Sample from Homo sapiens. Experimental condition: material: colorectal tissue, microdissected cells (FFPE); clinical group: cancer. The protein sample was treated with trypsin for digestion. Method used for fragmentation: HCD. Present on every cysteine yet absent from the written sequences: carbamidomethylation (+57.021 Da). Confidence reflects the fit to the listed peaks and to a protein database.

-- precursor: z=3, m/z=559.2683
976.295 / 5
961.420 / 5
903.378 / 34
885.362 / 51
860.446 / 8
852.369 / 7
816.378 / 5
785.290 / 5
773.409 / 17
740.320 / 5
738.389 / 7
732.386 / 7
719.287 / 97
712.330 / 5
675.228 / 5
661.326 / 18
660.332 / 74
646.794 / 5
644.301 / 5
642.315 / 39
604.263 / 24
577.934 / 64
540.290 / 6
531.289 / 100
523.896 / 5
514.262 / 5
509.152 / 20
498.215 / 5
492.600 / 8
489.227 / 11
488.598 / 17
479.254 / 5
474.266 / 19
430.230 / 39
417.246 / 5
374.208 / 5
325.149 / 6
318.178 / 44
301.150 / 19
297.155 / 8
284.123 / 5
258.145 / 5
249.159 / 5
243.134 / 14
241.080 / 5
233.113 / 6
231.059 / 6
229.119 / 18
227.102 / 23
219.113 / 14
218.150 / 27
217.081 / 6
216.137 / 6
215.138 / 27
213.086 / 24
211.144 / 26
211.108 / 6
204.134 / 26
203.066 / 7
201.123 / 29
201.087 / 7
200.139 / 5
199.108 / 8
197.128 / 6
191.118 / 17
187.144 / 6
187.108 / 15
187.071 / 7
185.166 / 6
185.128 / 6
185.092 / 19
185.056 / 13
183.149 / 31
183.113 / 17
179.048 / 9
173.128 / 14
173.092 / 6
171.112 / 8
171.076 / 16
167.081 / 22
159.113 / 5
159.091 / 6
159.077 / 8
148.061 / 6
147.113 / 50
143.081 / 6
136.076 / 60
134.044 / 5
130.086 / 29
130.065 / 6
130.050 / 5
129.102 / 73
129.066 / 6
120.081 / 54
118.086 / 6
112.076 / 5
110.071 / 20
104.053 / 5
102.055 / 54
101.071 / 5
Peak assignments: 102.055 = immonium E, 129.102 = y1-H2O, 130.086 = y1-NH3, 136.076 = immonium Y, 147.113 = y1, 159.077 = internal EG-CO, 167.081 = internal PS-H2O, 173.128 = internal SL-CO, 183.113 = internal SL-H2O, 183.149 = a2, 185.092 = internal PS, 187.071 = internal EG, 187.108 = y2-NH3, 201.123 = internal SL, 203.066 = internal DD-CO, 204.134 = y2, 211.144 = b2, 213.086 = internal DP, 215.138 = internal LE-CO, 231.059 = internal DD, 243.134 = internal LE, 301.150 = y3-NH3, 318.178 = y3, 374.208 = b3, 417.246 = y4, 474.266 = y5, 479.254 = y10^2, 509.152 = internal YDDD, 514.262 = y6-NH3, 531.289 = y6, 604.263 = b5, 642.315 = y7-H2O, 660.332 = y7, 719.287 = b6, 773.409 = y8, 860.446 = y9, 885.362 = b8-H2O, 903.378 = b8
Plausible peptides:
1) PIYDDDPSLEGGVNGK [secure, 99%]
PTMs: none | Formula: C72H110N18O28 | Precursor error: +5.6 ppm | Share of listed intensity explained: 64% | Observed mass: 1674.783 Da